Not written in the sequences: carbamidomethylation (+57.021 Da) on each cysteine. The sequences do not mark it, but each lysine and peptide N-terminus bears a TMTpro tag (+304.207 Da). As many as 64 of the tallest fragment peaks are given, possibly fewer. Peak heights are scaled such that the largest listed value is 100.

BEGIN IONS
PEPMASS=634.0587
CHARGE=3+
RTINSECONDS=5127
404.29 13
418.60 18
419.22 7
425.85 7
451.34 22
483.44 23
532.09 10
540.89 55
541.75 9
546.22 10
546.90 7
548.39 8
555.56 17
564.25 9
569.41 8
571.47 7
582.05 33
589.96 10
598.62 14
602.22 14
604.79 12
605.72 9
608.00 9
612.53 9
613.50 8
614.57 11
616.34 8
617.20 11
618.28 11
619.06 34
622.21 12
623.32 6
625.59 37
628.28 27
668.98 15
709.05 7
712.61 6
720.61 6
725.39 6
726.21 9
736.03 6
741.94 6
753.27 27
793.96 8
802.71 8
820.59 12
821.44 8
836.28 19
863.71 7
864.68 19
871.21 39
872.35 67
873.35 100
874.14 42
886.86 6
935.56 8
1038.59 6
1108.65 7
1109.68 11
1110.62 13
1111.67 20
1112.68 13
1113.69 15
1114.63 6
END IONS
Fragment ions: 451.34: y1, 564.25: y2, 820.59: y4, 935.56: y5, 741.94: y7++, 425.85: b2++, 483.44: b3++, 540.89: b4++, 604.79: b5++, 668.98: b6++, 725.39: b7++, 628.28: precursor-H2O+++
Candidate sequences:
1. IKDDQQLK [99%]
Calculated mass: 1899.1611 Da
Bond coverage: 7 of 7
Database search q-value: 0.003
Source protein: Synaptotagmin-like protein 2 (SYTL2, Q9HCH5)
Location: 40-47
Taxon: Homo sapiens
Neutral mass: 1899.154 Da

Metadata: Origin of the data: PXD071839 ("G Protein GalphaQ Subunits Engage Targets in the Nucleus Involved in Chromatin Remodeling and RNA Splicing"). The specimen is from Homo sapiens. Digestion: trypsin. Acquisition: CID on Orbitrap Fusion. The fragment scans are low resolution (about ±0.5 m/z).